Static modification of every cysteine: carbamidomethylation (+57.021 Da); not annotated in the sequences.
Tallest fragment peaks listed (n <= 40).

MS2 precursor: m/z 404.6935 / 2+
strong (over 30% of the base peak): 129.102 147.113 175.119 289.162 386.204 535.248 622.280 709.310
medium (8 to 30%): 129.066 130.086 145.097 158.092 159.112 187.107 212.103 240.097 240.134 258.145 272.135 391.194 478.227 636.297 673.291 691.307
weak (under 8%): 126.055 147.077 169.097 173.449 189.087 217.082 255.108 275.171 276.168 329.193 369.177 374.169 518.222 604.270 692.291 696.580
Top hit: VSSGSSER
Estimated probability: 0.99
Other contenders: nothing close
Mods: none | Explained intensity: 51% | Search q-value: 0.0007 | Protein: Cytokine-like nuclear factor N-PAC (GLYR1, Q49A26) | Position in protein: 147-154
Annotated peaks:
175.119  y1+
391.194  y3+
478.227  y4+
535.248  y5+
622.280  y6+
709.310  y7+
187.107  b2+
158.092  y1-NH3+
374.169  y3-NH3+
518.222  y5-NH3+
604.270  y6-H2O+
691.307  y7-H2O+
692.291  y7-NH3+
169.097  b2-H2O+
159.112  a2+
189.087  internal SE-CO
217.082  internal SE

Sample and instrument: The sample under study is from Homo sapiens. The study asks how the antiviral protein viperin affects cholesterol biosynthesis and which proteins it binds. FLAG-tagged viperin or empty vector was expressed in HEK293T cells, and anti-FLAG immunoprecipitates were analysed by label-free proteomics in triplicate to define the viperin interactome. Proteolysis was carried out with trypsin. The measurements used Orbitrap Fusion as the mass spectrometer and HCD for fragmentation.